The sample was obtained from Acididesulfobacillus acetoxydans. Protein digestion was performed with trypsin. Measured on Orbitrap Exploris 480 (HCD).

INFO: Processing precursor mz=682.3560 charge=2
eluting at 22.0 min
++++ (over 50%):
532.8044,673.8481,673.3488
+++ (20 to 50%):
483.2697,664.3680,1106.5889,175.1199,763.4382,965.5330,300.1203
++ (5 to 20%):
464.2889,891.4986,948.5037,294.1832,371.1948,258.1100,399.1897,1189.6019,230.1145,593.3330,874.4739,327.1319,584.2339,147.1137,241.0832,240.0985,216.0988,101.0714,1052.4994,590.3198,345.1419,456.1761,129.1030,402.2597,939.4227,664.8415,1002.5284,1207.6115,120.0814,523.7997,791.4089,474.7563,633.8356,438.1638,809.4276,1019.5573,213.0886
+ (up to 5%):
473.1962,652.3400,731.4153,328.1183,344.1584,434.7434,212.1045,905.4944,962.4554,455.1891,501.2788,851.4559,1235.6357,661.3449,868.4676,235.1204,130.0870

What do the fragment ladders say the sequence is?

Since the precursor at m/z 682.3560 has charge 2+, its neutral mass is 1362.697 Da.

For the y series, read from the C-terminus and start from water plus a proton (19.018):
y1 147.1137: +128.0959 = K
y2 294.1832: +147.0695 = F
y4 464.2889: +170.1057 = a gap (could be A + V, or G + L/I, in either order)
y5 593.3330: +129.0441 = E
y6 664.3680: +71.0350 = A
y7 763.4382: +99.0702 = V
y8 891.4986: +128.0604 = Q
y9 1019.5573: +128.0587 = Q
y10 1106.5889: +87.0316 = S
y11 1235.6357: +129.0468 = E
Going from the last y ion to the whole peptide (MH+): 128.07 = Q

b ions, from the N-terminus, starting at a proton (1.007):
b2 258.1100: +257.1027 = a gap (could be A + W, or E + Q, in either order)
b3 345.1419: +87.0319 = S

Sequence with mass gaps: QESQQVAE[170.1057]FK.

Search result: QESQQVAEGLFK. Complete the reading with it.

- GL: calculated 170.106, observed 170.1057
The whole peptide comes to 1362.678 Da, against 1362.697 measured.

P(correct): 0.90
Marked peaks: 101.0714 a_1, 120.0814 imm(F), 129.1030 y_1-H2O, 130.0870 y_1-NH3, 147.1137 y_1, 216.0988 SQ internal, 230.1145 a_2, 240.0985 b_2-H2O, 241.0832 b_2-NH3, 258.1100 b_2, 294.1832 y_2, 327.1319 b_3-H2O, 328.1183 b_3-NH3, 344.1584 SQQ internal, 345.1419 b_3, 371.1948 AEGL internal, 455.1891 b_4-H2O, 456.1761 b_4-NH3, 464.2889 y_4, 501.2788 y_9-H2O++, 584.2339 b_5-NH3, 593.3330 y_5, 664.3680 y_6, 673.3488 precursor-H2O++, 673.8481 precursor-H2O++ isotope, 763.4382 y_7, 874.4739 y_8-NH3, 891.4986 y_8, 939.4227 b_9-H2O, 1002.5284 y_9-NH3, 1019.5573 y_9, 1052.4994 b_10-H2O, 1106.5889 y_10, 1235.6357 y_11